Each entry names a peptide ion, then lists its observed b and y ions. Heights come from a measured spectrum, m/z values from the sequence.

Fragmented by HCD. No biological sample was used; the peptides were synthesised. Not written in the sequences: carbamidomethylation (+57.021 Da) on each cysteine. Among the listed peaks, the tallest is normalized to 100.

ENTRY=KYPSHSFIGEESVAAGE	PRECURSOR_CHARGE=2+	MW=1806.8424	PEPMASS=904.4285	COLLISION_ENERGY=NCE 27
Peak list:
148.060 | 9.0 (y1); 205.082 | 27.0 (y2); 276.119 | 16.0 (y3); 292.166 | 10.0 (b2); 347.156 | 23.0 (y4); 446.225 | 5.0 (y5); 573.783 | 7.0 (b10 2+); 613.309 | 6.0 (b5); 638.304 | 16.0 (b11 2+); 681.820 | 51.0 (b12 2+)
700.341 | 4.0 (b6); 710.323 | 7.0 (y14 2+); 731.354 | 44.0 (b13 2+); 758.849 | 6.0 (y15 2+); 766.873 | 100.0 (b14 2+); 802.391 | 67.0 (b15 2+); 830.902 | 33.0 (b16 2+); 847.410 | 9.0 (b7); 960.494 | 25.0 (b8); 1146.558 | 10.0 (b10)
1275.600 | 6.0 (b11); 1362.632 | 5.0 (b12); 1461.701 | 7.0 (b13)
END

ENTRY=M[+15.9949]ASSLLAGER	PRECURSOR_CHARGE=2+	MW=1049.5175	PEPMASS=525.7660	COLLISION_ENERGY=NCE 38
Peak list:
175.119 | 32.0 (y1); 219.080 | 68.0 (b2); 304.162 | 2.0 (y2); 306.112 | 9.0 (b3); 361.183 | 28.0 (y3); 393.144 | 2.0 (b4); 432.220 | 65.0 (y4); 506.228 | 1.0 (b5); 545.304 | 70.0 (y5); 658.388 | 32.0 (y6)
745.420 | 67.0 (y7); 832.452 | 100.0 (y8); 903.489 | 27.0 (y9)
END

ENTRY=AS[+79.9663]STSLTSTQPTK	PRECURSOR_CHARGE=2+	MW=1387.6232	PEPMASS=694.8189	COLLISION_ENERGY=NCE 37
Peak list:
147.113 | 14.0 (y1); 239.043 | 3.0 (b2); 248.160 | 15.0 (y2); 345.213 | 100.0 (y3); 473.272 | 5.0 (y4); 574.320 | 10.0 (y5); 661.352 | 26.0 (y6); 762.399 | 53.0 (y7); 875.483 | 18.0 (y8); 962.515 | 22.0 (y9)
1063.563 | 6.0 (y10); 1150.595 | 2.0 (y11)
END

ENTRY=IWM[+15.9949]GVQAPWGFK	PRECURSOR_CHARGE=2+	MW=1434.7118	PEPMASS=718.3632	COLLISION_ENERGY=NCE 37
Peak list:
147.113 | 10.0 (y1); 294.181 | 8.0 (y2); 300.171 | 24.0 (b2); 351.203 | 27.0 (y3); 447.206 | 5.0 (b3); 504.228 | 4.0 (b4); 537.282 | 13.0 (y4); 603.296 | 1.0 (b5); 634.335 | 100.0 (y5); 705.372 | 29.0 (y6)
833.430 | 13.0 (y7); 932.499 | 5.0 (y8); 989.520 | 29.0 (y9); 1136.556 | 8.0 (y10)
END

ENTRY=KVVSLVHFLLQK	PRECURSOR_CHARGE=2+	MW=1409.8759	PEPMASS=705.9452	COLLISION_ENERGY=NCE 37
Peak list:
147.113 | 57.9 (y1); 228.171 | 47.4 (b2); 275.171 | 47.4 (y2); 327.239 | 42.1 (b3); 382.245 | 68.4 (b7 2+); 388.255 | 57.9 (y3); 393.237 | 15.8 (y6 2+); 414.271 | 10.5 (b4); 455.779 | 42.1 (b8 2+); 501.340 | 63.2 (y4)
512.321 | 21.1 (b9 2+); 527.355 | 21.1 (b5); 542.829 | 10.5 (y9 2+); 592.364 | 15.8 (y10 2+); 626.424 | 36.9 (b6); 648.408 | 79.0 (y5); 763.482 | 47.4 (b7); 785.467 | 100.0 (y6); 884.535 | 47.4 (y7); 910.551 | 57.9 (b8)
997.619 | 26.3 (y8); 1023.635 | 31.6 (b9); 1084.651 | 79.0 (y9); 1136.719 | 26.3 (b10); 1183.720 | 73.7 (y10); 1282.788 | 21.1 (y11)
END